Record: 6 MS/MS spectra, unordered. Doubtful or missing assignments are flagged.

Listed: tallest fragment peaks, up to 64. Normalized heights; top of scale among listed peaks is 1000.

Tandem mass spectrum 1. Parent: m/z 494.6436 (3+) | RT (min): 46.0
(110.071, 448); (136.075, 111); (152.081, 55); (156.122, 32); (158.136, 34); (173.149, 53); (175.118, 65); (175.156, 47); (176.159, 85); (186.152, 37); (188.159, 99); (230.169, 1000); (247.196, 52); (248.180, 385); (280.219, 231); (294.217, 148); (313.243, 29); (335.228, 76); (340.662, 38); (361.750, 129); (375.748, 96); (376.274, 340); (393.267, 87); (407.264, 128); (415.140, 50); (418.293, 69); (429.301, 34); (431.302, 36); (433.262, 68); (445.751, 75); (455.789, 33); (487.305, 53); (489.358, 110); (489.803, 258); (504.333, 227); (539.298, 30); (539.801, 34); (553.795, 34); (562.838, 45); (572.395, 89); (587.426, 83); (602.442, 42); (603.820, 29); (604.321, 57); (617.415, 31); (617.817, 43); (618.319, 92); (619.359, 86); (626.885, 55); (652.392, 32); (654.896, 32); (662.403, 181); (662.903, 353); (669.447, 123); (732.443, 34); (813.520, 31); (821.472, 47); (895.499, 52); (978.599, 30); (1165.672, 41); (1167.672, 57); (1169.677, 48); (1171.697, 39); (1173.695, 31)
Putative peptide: (tmt)-YK(tmt)N(deam)IGAK(tmt)
Estimated confidence: likely
Other contenders: (tmt)-K(tmt)YN(deam)IGAK(tmt) - long shot
The order of two neighbouring residues is in doubt.
Interpreted peaks for the first candidate:
(110.071, 448) "none"; (136.075, 111) "immonium Y"; (152.081, 55) "none"; (156.122, 32) "none"; (158.136, 34) "none"; (173.149, 53) "none"; (175.118, 65) "none"; (175.156, 47) "none"; (176.159, 85) "none"; (186.152, 37) "none"; (188.159, 99) "none"; (230.169, 1000) "cleaved tag"; (247.196, 52) "none"; (248.180, 385) "none"; (280.219, 231) "none"; (294.217, 148) "none"; (313.243, 29) "none"; (335.228, 76) "none"; (340.662, 38) "none"; (361.750, 129) "none"; (375.748, 96) "b(2)++"; (376.274, 340) "y(1)"; (393.267, 87) "none"; (407.264, 128) "none"; (415.140, 50) "none"; (418.293, 69) "none"; (429.301, 34) "y(2)-H2O"; (431.302, 36) "none"; (433.262, 68) "b(3)++"; (445.751, 75) "none"; (455.789, 33) "none"; (487.305, 53) "y(3)-NH3"; (489.358, 110) "none"; (489.803, 258) "b(4)++"; (504.333, 227) "y(3)"; (539.298, 30) "none"; (539.801, 34) "none"; (553.795, 34) "none"; (562.838, 45) "none"; (572.395, 89) "none"; (587.426, 83) "none"; (602.442, 42) "none"; (603.820, 29) "none"; (604.321, 57) "none"; (617.415, 31) "y(4)"; (617.817, 43) "none"; (618.319, 92) "none"; (619.359, 86) "none"; (626.885, 55) "none"; (652.392, 32) "none"; (654.896, 32) "none"; (662.403, 181) "none"; (662.903, 353) "none"; (669.447, 123) "none"; (732.443, 34) "y(5)"; (813.520, 31) "none"; (821.472, 47) "none"; (895.499, 52) "none"; (978.599, 30) "b(4)"; (1165.672, 41) "none"; (1167.672, 57) "none"; (1169.677, 48) "none"; (1171.697, 39) "none"; (1173.695, 31) "none"

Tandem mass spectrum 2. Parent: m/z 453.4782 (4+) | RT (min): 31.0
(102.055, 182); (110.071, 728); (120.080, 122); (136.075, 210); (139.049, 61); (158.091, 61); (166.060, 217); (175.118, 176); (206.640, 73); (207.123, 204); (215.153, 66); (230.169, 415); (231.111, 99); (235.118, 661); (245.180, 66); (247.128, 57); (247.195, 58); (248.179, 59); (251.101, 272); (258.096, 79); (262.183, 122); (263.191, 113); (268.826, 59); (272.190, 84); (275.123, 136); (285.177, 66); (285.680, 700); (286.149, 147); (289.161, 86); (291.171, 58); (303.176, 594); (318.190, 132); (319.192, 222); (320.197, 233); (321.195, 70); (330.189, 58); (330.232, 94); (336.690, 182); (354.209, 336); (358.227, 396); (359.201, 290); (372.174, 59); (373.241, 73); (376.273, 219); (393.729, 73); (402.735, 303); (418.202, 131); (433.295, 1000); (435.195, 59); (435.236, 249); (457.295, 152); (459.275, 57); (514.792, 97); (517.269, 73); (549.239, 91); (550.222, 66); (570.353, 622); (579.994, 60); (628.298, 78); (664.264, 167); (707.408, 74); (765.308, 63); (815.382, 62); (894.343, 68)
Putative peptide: DYRDNTELPHHGK(tmt)
Estimated confidence: near certain
Other contenders: none in contention
PTMs: a TMT 6/10/11-plex tag on K13
Molecular formula: C75[13C]4H120N23[15N]O25
Calculated monoisotopic mass: 1809.8961 Da
Mass error: -6.8 ppm
Explained intensity: 57%
Order taken from the database: D1-R3
Interpreted peaks:
(102.055, 182) "immonium E"; (110.071, 728) "immonium H"; (120.080, 122) "none"; (136.075, 210) "immonium Y"; (139.049, 61) "none"; (158.091, 61) "none"; (166.060, 217) "none"; (175.118, 176) "none"; (206.640, 73) "none"; (207.123, 204) "internal PH-CO"; (215.153, 66) "none"; (230.169, 415) "cleaved tag"; (231.111, 99) "none"; (235.118, 661) "internal PH"; (245.180, 66) "none"; (247.128, 57) "internal HH-CO"; (247.195, 58) "none"; (248.179, 59) "none"; (251.101, 272) "a(2)"; (258.096, 79) "none"; (262.183, 122) "none"; (263.191, 113) "none"; (268.826, 59) "y(5)+++"; (272.190, 84) "none"; (275.123, 136) "internal HH"; (285.177, 66) "none"; (285.680, 700) "y(3)++"; (286.149, 147) "none"; (289.161, 86) "none"; (291.171, 58) "none"; (303.176, 594) "none"; (318.190, 132) "none"; (319.192, 222) "none"; (320.197, 233) "none"; (321.195, 70) "none"; (330.189, 58) "none"; (330.232, 94) "none"; (336.690, 182) "none"; (354.209, 336) "y(4)++"; (358.227, 396) "none"; (359.201, 290) "none"; (372.174, 59) "internal PHH"; (373.241, 73) "none"; (376.273, 219) "y(1)"; (393.729, 73) "none"; (402.735, 303) "y(5)++"; (418.202, 131) "none"; (433.295, 1000) "y(2)"; (435.195, 59) "b(3)"; (435.236, 249) "none"; (457.295, 152) "none"; (459.275, 57) "y(6)++"; (514.792, 97) "y(7)-H2O++"; (517.269, 73) "none"; (549.239, 91) "internal YRDN"; (550.222, 66) "b(4)"; (570.353, 622) "y(3)"; (579.994, 60) "none"; (628.298, 78) "none"; (664.264, 167) "b(5)"; (707.408, 74) "y(4)"; (765.308, 63) "b(6)"; (815.382, 62) "none"; (894.343, 68) "none"

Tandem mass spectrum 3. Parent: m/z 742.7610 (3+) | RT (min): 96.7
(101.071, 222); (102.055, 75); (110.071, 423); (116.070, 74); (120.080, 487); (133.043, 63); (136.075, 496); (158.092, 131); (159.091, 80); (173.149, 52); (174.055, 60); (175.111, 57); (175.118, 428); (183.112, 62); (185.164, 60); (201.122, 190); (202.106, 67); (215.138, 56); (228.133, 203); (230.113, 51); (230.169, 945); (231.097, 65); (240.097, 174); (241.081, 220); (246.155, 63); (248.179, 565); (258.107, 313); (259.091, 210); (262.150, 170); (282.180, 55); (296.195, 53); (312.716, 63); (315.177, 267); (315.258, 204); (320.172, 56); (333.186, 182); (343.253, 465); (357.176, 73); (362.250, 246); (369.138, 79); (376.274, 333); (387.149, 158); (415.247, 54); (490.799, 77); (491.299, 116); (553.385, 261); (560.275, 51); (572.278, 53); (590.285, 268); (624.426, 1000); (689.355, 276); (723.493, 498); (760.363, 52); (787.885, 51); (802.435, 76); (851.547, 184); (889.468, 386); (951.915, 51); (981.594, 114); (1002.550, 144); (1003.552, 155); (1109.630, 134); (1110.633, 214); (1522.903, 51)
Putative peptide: (tmt)-LPLAVQEELLSLVQEASR picked at isotope +2
Estimated confidence: near certain
Other contenders: none in contention
PTMs: a TMT 6/10/11-plex tag on the N-terminus
Molecular formula: C96[13C]4H171N24[15N]O31
Calculated monoisotopic mass: 2223.2677 Da
Explained intensity: 68%
Order taken from the database: P2-L3, Q14-E15
Interpreted peaks:
(101.071, 222) "immonium Q"; (102.055, 75) "immonium E"; (110.071, 423) "none"; (116.070, 74) "none"; (120.080, 487) "none"; (133.043, 63) "none"; (136.075, 496) "none"; (158.092, 131) "y(1)-NH3"; (159.091, 80) "none"; (173.149, 52) "none"; (174.055, 60) "none"; (175.111, 57) "none"; (175.118, 428) "y(1)"; (183.112, 62) "internal LS-H2O"; (185.164, 60) "none"; (201.122, 190) "internal LS"; (202.106, 67) "none"; (215.138, 56) "none"; (228.133, 203) "internal VQ"; (230.113, 51) "internal QE-CO"; (230.169, 945) "cleaved tag"; (231.097, 65) "internal EE-CO"; (240.097, 174) "internal QE-H2O"; (241.081, 220) "internal EE-H2O"; (246.155, 63) "none"; (248.179, 565) "none"; (258.107, 313) "internal QE"; (259.091, 210) "internal EE"; (262.150, 170) "y(2)"; (282.180, 55) "internal PLA"; (296.195, 53) "none"; (312.716, 63) "none"; (315.177, 267) "y(3)-H2O"; (315.258, 204) "a(1)"; (320.172, 56) "none"; (333.186, 182) "y(3)"; (343.253, 465) "b(1)"; (357.176, 73) "internal VQE"; (362.250, 246) "none"; (369.138, 79) "internal QEE-H2O"; (376.274, 333) "none"; (387.149, 158) "internal QEE"; (415.247, 54) "none"; (490.799, 77) "none"; (491.299, 116) "none"; (553.385, 261) "b(3)"; (560.275, 51) "none"; (572.278, 53) "y(5)-H2O"; (590.285, 268) "y(5)"; (624.426, 1000) "b(4)"; (689.355, 276) "y(6)"; (723.493, 498) "b(5)"; (760.363, 52) "none"; (787.885, 51) "none"; (802.435, 76) "y(7)"; (851.547, 184) "b(6)"; (889.468, 386) "y(8)"; (951.915, 51) "none"; (981.594, 114) "none"; (1002.550, 144) "y(9)"; (1003.552, 155) "y(9) iso1"; (1109.630, 134) "b(8)"; (1110.633, 214) "b(8) iso1"; (1522.903, 51) "none"

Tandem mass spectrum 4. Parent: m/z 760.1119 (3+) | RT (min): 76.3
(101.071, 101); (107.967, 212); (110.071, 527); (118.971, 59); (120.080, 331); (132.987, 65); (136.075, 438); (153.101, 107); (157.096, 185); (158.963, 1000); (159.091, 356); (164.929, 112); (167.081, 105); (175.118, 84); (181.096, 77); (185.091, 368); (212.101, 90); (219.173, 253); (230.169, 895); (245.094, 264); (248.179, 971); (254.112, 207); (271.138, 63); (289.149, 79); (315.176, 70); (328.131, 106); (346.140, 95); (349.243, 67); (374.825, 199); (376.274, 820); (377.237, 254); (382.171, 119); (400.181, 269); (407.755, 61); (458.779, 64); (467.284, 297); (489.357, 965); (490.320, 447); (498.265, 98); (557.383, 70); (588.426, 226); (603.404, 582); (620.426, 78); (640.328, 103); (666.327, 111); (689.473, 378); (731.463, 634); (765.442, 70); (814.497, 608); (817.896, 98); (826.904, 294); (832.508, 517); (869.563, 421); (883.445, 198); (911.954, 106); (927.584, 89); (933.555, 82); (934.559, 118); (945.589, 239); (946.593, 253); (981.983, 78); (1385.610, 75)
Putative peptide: (tmt)-FILQTIPSSQPM(ox)TVLK(tmt) picked at isotope +1
Estimated confidence: very likely
Other contenders: none in contention
PTMs: a TMT 6/10/11-plex tag on the N-terminus, oxidation on M12 and a TMT 6/10/11-plex tag on K16
Molecular formula: C99[13C]8H179N21[15N]2O28S
Calculated monoisotopic mass: 2276.3220 Da
Explained intensity: 60%
Order taken from the database: P7-Q10, P11-M12
Interpreted peaks:
(101.071, 101) "immonium Q"; (107.967, 212) "none"; (110.071, 527) "none"; (118.971, 59) "none"; (120.080, 331) "immonium F"; (132.987, 65) "none"; (136.075, 438) "none"; (153.101, 107) "none"; (157.096, 185) "internal PS-CO"; (158.963, 1000) "none"; (159.091, 356) "none"; (164.929, 112) "none"; (167.081, 105) "internal PS-H2O"; (175.118, 84) "none"; (181.096, 77) "none"; (185.091, 368) "internal PS"; (212.101, 90) "none"; (219.173, 253) "none"; (230.169, 895) "cleaved tag"; (245.094, 264) "internal PM(ox)"; (248.179, 971) "none"; (254.112, 207) "none"; (271.138, 63) "none"; (289.149, 79) "none"; (315.176, 70) "none"; (328.131, 106) "internal PM(ox)T-H2O"; (346.140, 95) "internal PM(ox)T"; (349.243, 67) "a(1)"; (374.825, 199) "none"; (376.274, 820) "y(1)"; (377.237, 254) "b(1)"; (382.171, 119) "none"; (400.181, 269) "internal PSSQ"; (407.755, 61) "none"; (458.779, 64) "none"; (467.284, 297) "y(6)++"; (489.357, 965) "y(2)"; (490.320, 447) "b(2)"; (498.265, 98) "none"; (557.383, 70) "none"; (588.426, 226) "y(3)"; (603.404, 582) "b(3)"; (620.426, 78) "none"; (640.328, 103) "none"; (666.327, 111) "none"; (689.473, 378) "y(4)"; (731.463, 634) "b(4)"; (765.442, 70) "none"; (814.497, 608) "b(5)-H2O"; (817.896, 98) "none"; (826.904, 294) "none"; (832.508, 517) "b(5)"; (869.563, 421) "y(6)-CH4SO"; (883.445, 198) "none"; (911.954, 106) "none"; (927.584, 89) "b(6)-H2O"; (933.555, 82) "y(6)"; (934.559, 118) "y(6) iso1"; (945.589, 239) "b(6)"; (946.593, 253) "b(6) iso1"; (981.983, 78) "none"; (1385.610, 75) "none"

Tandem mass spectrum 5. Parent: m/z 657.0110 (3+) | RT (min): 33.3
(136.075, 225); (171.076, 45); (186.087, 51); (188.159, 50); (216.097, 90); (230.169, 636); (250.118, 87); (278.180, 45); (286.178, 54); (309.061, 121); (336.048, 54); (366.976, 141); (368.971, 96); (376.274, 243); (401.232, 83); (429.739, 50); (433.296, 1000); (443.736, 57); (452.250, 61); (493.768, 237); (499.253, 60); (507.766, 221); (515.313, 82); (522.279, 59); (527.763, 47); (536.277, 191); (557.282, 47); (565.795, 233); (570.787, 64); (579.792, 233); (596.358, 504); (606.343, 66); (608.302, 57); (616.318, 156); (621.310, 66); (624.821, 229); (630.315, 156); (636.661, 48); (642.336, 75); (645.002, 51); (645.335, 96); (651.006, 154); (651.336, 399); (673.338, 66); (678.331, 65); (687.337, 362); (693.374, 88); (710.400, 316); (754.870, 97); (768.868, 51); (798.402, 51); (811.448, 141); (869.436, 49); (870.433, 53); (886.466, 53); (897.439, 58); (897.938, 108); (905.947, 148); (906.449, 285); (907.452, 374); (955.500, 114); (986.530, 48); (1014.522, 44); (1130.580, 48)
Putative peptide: (tmt)-GNR(me)GSGGGQGSTNYGK(tmt)
Estimated confidence: very likely
Other contenders: none in contention
PTMs: a TMT 6/10/11-plex tag on the N-terminus, methylation on R3 and a TMT 6/10/11-plex tag on K16
Molecular formula: C75[13C]8H135N25[15N]2O28
Calculated monoisotopic mass: 1968.0179 Da
Mass error: -3.4 ppm
Explained intensity: 63%
Order taken from the database: G1-N2, G4-G7
Interpreted peaks:
(136.075, 225) "immonium Y"; (171.076, 45) "none"; (186.087, 51) "internal GQ"; (188.159, 50) "none"; (216.097, 90) "internal TN"; (230.169, 636) "cleaved tag"; (250.118, 87) "none"; (278.180, 45) "none"; (286.178, 54) "b(3)++"; (309.061, 121) "none"; (336.048, 54) "none"; (366.976, 141) "none"; (368.971, 96) "none"; (376.274, 243) "y(1)"; (401.232, 83) "b(2)"; (429.739, 50) "none"; (433.296, 1000) "y(2)"; (443.736, 57) "b(8)++"; (452.250, 61) "none"; (493.768, 237) "none"; (499.253, 60) "b(9)-NH3++"; (507.766, 221) "b(9)++"; (515.313, 82) "none"; (522.279, 59) "none"; (527.763, 47) "b(10)-NH3++"; (536.277, 191) "b(10)++"; (557.282, 47) "none"; (565.795, 233) "none"; (570.787, 64) "y(9)++"; (579.792, 233) "b(11)++"; (596.358, 504) "y(3)"; (606.343, 66) "none"; (608.302, 57) "none"; (616.318, 156) "none"; (621.310, 66) "b(12)-H2O++"; (624.821, 229) "none"; (630.315, 156) "b(12)++"; (636.661, 48) "none"; (642.336, 75) "none"; (645.002, 51) "none"; (645.335, 96) "none"; (651.006, 154) "parent-H2O+++"; (651.336, 399) "parent-NH3+++"; (673.338, 66) "none"; (678.331, 65) "b(13)-H2O++"; (687.337, 362) "b(13)++"; (693.374, 88) "y(4)-NH3"; (710.400, 316) "y(4)"; (754.870, 97) "none"; (768.868, 51) "b(14)++"; (798.402, 51) "none"; (811.448, 141) "y(5)"; (869.436, 49) "b(8)-NH3"; (870.433, 53) "b(8)-NH3 iso1"; (886.466, 53) "b(8)"; (897.439, 58) "none"; (897.938, 108) "none"; (905.947, 148) "none"; (906.449, 285) "none"; (907.452, 374) "none"; (955.500, 114) "y(7)"; (986.530, 48) "a(9)"; (1014.522, 44) "b(9)"; (1130.580, 48) "none"

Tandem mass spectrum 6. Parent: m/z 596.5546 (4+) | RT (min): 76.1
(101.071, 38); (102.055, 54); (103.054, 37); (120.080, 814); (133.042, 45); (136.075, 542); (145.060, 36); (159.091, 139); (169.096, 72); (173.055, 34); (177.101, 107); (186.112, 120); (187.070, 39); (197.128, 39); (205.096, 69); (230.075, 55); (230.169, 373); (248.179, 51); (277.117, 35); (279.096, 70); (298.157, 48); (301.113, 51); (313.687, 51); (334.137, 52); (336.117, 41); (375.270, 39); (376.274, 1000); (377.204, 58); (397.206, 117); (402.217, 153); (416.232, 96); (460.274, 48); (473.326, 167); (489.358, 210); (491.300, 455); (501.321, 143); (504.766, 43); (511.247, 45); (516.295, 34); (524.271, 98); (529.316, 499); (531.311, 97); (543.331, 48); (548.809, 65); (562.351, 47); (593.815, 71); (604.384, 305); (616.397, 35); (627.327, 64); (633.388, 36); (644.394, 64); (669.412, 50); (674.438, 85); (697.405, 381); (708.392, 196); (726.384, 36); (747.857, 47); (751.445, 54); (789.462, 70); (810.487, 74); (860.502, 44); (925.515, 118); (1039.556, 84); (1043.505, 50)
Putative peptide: (tmt)-M(ox)FAIYDGFEGFAN(deam)GQIK(tmt)
Estimated confidence: likely
Other contenders: none in contention
Interpreted peaks:
(101.071, 38) "immonium Q"; (102.055, 54) "immonium E"; (103.054, 37) "none"; (120.080, 814) "immonium F"; (133.042, 45) "none"; (136.075, 542) "immonium Y"; (145.060, 36) "none"; (159.091, 139) "none"; (169.096, 72) "none"; (173.055, 34) "none"; (177.101, 107) "none"; (186.112, 120) "none"; (187.070, 39) "none"; (197.128, 39) "none"; (205.096, 69) "none"; (230.075, 55) "none"; (230.169, 373) "cleaved tag"; (248.179, 51) "none"; (277.117, 35) "none"; (279.096, 70) "none"; (298.157, 48) "none"; (301.113, 51) "internal N(deam)GQ"; (313.687, 51) "none"; (334.137, 52) "internal GFE"; (336.117, 41) "internal YDG"; (375.270, 39) "none"; (376.274, 1000) "y(1)"; (377.204, 58) "b(1)"; (397.206, 117) "none"; (402.217, 153) "none"; (416.232, 96) "none"; (460.274, 48) "b(2)-CH4SO"; (473.326, 167) "none"; (489.358, 210) "y(2)"; (491.300, 455) "none"; (501.321, 143) "none"; (504.766, 43) "none"; (511.247, 45) "none"; (516.295, 34) "none"; (524.271, 98) "b(2)"; (529.316, 499) "none"; (531.311, 97) "b(3)-CH4SO"; (543.331, 48) "none"; (548.809, 65) "none"; (562.351, 47) "none"; (593.815, 71) "none"; (604.384, 305) "none"; (616.397, 35) "none"; (627.327, 64) "none"; (633.388, 36) "none"; (644.394, 64) "b(4)-CH4SO"; (669.412, 50) "none"; (674.438, 85) "y(4)"; (697.405, 381) "none"; (708.392, 196) "b(4)"; (726.384, 36) "none"; (747.857, 47) "none"; (751.445, 54) "none"; (789.462, 70) "y(5)"; (810.487, 74) "none"; (860.502, 44) "y(6)"; (925.515, 118) "none"; (1039.556, 84) "none"; (1043.505, 50) "b(7)"

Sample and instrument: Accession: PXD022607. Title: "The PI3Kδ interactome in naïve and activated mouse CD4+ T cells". This one is from Mus musculus. Sample conditions: material: CD4+ T cell blasts; extract: streptavidin affinity purification; mixed: p110δ-AviTag vs control pull-down, unstimulated vs TCR-stimulated. The proteins had been digested by trypsin. Instrument used: Q Exactive Plus. Fragmentation used: HCD.